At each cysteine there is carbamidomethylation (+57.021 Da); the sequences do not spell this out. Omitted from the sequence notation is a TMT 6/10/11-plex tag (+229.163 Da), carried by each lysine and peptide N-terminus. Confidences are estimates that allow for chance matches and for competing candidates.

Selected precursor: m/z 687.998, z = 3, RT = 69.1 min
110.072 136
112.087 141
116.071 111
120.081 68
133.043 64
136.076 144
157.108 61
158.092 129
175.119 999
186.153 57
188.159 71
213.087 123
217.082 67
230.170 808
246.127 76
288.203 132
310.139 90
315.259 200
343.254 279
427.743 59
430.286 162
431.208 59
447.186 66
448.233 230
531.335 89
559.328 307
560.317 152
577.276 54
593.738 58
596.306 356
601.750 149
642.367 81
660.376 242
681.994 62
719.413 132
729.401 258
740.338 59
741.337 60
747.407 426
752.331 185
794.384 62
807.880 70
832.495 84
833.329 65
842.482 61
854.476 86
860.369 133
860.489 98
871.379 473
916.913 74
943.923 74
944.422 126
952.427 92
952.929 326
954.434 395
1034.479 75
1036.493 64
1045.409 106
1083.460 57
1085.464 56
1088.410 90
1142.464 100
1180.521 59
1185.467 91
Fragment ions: no ion series assigned
Proposed peptide: unknown

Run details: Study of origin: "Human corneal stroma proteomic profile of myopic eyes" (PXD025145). Sample source (organism): Homo sapiens. Experimental condition: run type: fraction series; material: corneal stroma tissue (surgical lenticule); clinical group: myopia; tmt channels: low myopia (3 pools) and high myopia (3 pools); fraction: fraction 5. The protease used was trypsin. MS instrument: Q Exactive | fragmentation: HCD.